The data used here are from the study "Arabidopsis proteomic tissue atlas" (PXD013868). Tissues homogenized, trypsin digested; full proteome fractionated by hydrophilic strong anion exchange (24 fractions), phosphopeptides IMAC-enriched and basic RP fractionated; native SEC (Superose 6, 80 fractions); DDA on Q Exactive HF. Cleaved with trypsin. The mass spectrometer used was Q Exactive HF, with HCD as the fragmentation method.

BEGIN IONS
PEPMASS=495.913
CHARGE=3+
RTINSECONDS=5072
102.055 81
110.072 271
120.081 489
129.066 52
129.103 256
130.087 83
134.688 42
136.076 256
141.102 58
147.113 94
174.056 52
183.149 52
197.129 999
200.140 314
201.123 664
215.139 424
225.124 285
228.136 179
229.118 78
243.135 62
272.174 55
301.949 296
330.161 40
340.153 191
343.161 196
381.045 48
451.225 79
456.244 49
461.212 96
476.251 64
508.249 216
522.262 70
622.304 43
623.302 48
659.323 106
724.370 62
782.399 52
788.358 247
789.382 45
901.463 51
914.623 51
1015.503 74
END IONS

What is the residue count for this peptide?
It contains 12 residues.

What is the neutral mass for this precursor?
1484.717 Da, calculated as (m/z − 1.00728) × 3.

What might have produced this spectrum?
ELDINIEHDLM(+15.99)K 99%

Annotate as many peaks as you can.
a1 = 102.06, imm H = 110.07, y1-H2O = 129.10, y1-NH3 = 130.09, y1 = 147.11, a2 = 215.14, b2-H2O = 225.12, b2 = 243.14, y5(2+) = 330.16, b3-H2O = 340.15, int(DIN) = 343.16, y7(2+) = 451.23, int(LDIN) = 456.24, y8-CH4SO(2+) = 476.25, y8(2+) = 508.25, y4 = 522.26, y10(2+) = 622.30, y5 = 659.32, y6 = 788.36, y7 = 901.46, y8 = 1015.50

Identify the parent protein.
Fatty acyl-CoA reductase 1 (FAR1, Q39152), residues 189 to 200 (shared; other genes: 2).

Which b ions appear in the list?
b2.

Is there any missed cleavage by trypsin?
No, none.